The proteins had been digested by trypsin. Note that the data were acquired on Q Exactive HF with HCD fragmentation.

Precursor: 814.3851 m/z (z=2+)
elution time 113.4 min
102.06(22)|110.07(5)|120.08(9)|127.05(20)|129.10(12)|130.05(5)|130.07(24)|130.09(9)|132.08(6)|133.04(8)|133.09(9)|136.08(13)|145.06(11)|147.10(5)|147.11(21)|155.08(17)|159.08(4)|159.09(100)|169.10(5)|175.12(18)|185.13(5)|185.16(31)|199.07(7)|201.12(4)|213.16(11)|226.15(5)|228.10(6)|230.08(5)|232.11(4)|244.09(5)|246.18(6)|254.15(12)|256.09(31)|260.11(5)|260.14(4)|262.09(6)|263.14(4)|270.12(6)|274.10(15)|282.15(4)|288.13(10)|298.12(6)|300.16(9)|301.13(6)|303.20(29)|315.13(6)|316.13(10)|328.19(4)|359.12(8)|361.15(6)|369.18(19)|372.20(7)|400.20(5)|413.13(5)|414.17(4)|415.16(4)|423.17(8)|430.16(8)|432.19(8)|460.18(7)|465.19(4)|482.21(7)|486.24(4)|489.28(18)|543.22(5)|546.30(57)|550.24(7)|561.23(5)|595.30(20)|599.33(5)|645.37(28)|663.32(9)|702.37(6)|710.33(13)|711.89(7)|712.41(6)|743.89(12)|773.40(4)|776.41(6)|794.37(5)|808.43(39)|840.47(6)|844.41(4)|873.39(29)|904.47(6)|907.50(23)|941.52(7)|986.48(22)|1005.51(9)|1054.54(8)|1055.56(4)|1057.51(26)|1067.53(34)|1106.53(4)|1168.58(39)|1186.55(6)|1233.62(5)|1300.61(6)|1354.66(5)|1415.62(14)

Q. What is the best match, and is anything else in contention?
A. GSEWTC(+57.02)VYVGWGVK
Conf.: 99%
Close rivals: none found

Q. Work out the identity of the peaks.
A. 102.06 -> imm E, 127.05 -> b2-18, 129.10 -> y1-18, 130.09 -> y1-17, 133.04 -> imm C(cam), 136.08 -> imm Y, 145.06 -> b2, 147.11 -> y1, 159.09 -> imm W, 246.18 -> y2, 256.09 -> b3-18, 260.14 -> internal-WT-28, 262.09 -> internal-TC(+57.02), 263.14 -> internal-VY, 270.12 -> internal-WT-18, 274.10 -> b3, 288.13 -> internal-WT, 298.12 -> internal-EW-18, 301.13 -> internal-GWG, 303.20 -> y3, 316.13 -> internal-EW, 361.15 -> internal-TC(+57.02)V, 400.20 -> internal-VGWG, 423.17 -> internal-C(+57.02)VY, 432.19 -> a4, 460.18 -> b4, 489.28 -> y4, 543.22 -> b5-18, 546.30 -> y5, 561.23 -> b5, 645.37 -> y6, 808.43 -> y7, 907.50 -> y8, 1067.53 -> y9, 1168.58 -> y10, 1354.66 -> y11

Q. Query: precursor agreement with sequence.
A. We calculate m/z 814.3823, so the error is +3.4 ppm.